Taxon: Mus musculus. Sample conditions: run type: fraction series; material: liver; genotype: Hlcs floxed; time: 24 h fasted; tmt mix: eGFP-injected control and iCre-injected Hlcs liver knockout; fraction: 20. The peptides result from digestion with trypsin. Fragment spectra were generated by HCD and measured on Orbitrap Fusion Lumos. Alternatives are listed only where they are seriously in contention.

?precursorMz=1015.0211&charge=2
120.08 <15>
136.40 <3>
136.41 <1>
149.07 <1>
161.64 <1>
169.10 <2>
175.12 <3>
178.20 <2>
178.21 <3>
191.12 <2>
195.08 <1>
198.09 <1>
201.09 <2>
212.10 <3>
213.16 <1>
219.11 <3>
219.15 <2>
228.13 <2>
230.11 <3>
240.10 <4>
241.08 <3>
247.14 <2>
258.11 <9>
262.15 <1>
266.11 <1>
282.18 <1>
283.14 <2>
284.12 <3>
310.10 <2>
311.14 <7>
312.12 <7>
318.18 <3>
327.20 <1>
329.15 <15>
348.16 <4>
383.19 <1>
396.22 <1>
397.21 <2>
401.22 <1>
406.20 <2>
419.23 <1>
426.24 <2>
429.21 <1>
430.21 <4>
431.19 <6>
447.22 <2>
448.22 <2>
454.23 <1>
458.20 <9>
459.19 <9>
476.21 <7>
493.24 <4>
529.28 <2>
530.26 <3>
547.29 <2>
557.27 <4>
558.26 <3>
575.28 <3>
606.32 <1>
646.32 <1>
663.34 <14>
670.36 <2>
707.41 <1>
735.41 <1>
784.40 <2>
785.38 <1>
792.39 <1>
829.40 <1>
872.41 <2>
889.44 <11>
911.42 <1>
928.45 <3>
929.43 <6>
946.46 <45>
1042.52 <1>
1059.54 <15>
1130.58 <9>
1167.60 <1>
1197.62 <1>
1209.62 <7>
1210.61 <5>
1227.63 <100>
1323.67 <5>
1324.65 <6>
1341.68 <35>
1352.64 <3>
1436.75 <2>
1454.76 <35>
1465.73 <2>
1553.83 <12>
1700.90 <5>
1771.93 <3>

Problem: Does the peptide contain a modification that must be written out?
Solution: Modifications to report: none.

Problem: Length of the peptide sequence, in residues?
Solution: 20 amino acid residues.

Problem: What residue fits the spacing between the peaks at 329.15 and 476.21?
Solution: Between the peaks lies a gap of 147.06, matching phenylalanine (F), for which the residue mass is 147.07.

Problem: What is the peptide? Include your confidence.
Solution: QEAFVLNPAIGPEGLSGSSR
Estimated confidence: 0.99

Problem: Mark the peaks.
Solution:
175.12: y1+ +R
262.15: y2+ +S
406.20: y4+ +GS
493.24: y5+ +S
606.32: y6+ +L
663.34: y7+ +G
792.39: y8+ +E
889.44: y9+ +P
946.46: y10+ +G
1059.54: y11+ +I
1130.58: y12+ +A
1227.63: y13+ +P
1341.68: y14+ +N
1454.76: y15+ +L
1553.83: y16+ +V
1700.90: y17+ +F
1771.93: y18+ +A
258.11: b2+ +QE
329.15: b3+ +A
476.21: b4+ +F
575.28: b5+ +V
646.32: y7-NH3+
872.41: y9-NH3+
928.45: y10-H2O+
929.43: y10-NH3+
1042.52: y11-NH3+
1209.62: y13-H2O+
1210.61: y13-NH3+
1323.67: y14-H2O+
1324.65: y14-NH3+
1436.75: y15-H2O+
240.10: b2-H2O+
241.08: b2-NH3+
311.14: b3-H2O+
312.12: b3-NH3+
458.20: b4-H2O+
459.19: b4-NH3+
557.27: b5-H2O+
558.26: b5-NH3+
670.36: b6-H2O+
784.40: b7-H2O+
785.38: b7-NH3+
230.11: a2+
448.22: a4+
547.29: a5+
169.10: internal PA
191.12: internal AF-CO
201.09: internal EA
212.10: internal NP
213.16: internal VL
219.11: internal AF
219.15: internal FV-CO
228.13: internal LN
247.14: internal FV
266.11: internal GPE-H2O
282.18: internal PAI
283.14: internal NPA
284.12: internal GPE
318.18: internal AFV
327.20: internal VLN
348.16: internal EAF
396.22: internal LNPA
397.21: internal IGPE
447.22: internal EAFV
120.08: immonium F

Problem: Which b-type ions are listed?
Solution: b2, b3, b4 and b5.